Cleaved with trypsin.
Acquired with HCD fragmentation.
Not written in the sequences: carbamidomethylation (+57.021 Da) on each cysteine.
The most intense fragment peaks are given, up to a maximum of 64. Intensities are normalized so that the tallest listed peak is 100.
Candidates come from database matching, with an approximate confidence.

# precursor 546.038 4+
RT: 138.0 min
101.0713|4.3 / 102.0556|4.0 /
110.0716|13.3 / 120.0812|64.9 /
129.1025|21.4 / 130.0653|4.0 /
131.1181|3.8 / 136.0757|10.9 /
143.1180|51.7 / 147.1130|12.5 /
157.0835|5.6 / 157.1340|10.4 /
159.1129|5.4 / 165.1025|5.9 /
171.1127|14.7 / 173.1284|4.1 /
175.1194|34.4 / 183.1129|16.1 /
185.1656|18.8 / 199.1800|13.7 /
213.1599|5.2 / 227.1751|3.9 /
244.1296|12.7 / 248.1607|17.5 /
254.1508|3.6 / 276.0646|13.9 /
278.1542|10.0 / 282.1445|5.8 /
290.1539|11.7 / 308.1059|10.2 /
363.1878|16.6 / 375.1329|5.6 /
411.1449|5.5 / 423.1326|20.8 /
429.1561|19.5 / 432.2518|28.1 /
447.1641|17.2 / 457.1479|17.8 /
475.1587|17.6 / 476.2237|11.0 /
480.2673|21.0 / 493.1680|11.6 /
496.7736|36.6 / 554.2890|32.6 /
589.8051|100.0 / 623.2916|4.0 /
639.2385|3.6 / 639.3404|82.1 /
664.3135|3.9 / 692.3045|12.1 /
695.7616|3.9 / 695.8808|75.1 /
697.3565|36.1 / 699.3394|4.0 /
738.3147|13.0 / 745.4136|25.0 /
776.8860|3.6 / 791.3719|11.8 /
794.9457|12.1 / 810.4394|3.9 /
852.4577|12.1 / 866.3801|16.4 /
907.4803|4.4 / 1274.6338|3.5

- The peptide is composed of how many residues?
  Residues: 19.

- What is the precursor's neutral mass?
  2180.123 Da, where the mass equals 4 times (m/z − 1.00728).

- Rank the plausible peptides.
  GLFCDVVLVADEQRVPAHR (prob. 99%)

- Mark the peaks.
  175.1194 is y1 | 480.2673 is y4 | 432.2518 is y7(2+) | 496.7736 is y8(2+) | 554.2890 is y9(2+) | 589.8051 is y10(2+) | 639.3404 is y11(2+) | 695.8808 is y12(2+) | 745.4136 is y13(2+) | 794.9457 is y14(2+) | 852.4577 is y15(2+) | 171.1127 is b2 | 692.3045 is b6 | 791.3719 is b7 | 143.1180 is a2 | 664.3135 is a6 | 185.1656 is int. VL-CO | 213.1599 is int. VL | 276.0646 is int. CD | 308.1059 is int. FC | 375.1329 is int. CDV | 423.1326 is int. FCD | 101.0713 is immonium Q | 102.0556 is immonium E | 110.0716 is immonium H | 120.0812 is immonium F

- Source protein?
  Kelch-like protein 36 (KLHL36, Q8N4N3), residues 43 to 61.